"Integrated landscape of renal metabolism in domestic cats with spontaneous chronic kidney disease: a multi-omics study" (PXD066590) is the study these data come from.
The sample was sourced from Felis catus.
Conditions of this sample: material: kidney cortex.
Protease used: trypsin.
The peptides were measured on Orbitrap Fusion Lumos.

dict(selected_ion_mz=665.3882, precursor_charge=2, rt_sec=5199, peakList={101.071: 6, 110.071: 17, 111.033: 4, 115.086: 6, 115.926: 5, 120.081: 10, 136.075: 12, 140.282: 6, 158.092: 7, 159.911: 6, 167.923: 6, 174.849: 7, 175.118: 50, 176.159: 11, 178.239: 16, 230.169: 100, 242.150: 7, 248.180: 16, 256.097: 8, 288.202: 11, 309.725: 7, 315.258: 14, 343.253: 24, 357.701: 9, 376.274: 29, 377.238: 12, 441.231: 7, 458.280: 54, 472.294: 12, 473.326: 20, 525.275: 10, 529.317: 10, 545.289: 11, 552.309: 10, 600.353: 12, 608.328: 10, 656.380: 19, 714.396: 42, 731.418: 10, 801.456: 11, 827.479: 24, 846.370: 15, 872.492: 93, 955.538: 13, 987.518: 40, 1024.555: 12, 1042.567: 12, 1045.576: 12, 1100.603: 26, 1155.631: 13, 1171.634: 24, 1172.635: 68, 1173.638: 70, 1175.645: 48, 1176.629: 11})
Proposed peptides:
  (+229.16)-LDAAGGLQSLR: 0.99
Mods: a TMT 6/10/11-plex tag on the N-terminus
Cleavages seen: 9 of 10
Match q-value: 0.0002
Precursor neutral mass: 1328.762 Da
Labelled peaks: 101.071 [Imm-Q], 158.092 [y1-NH3], 175.118 [y1], 230.169 [intact tag], 288.202 [y2], 315.258 [a1], 343.253 [b1], 458.280 [b2], 529.317 [b3], 600.353 [b4], 656.380 [parent-H2O^2], 714.396 [b6], 801.456 [y8], 827.479 [b7], 872.492 [y9], 955.538 [b8], 987.518 [y10], 1024.555 [b9-H2O], 1042.567 [b9]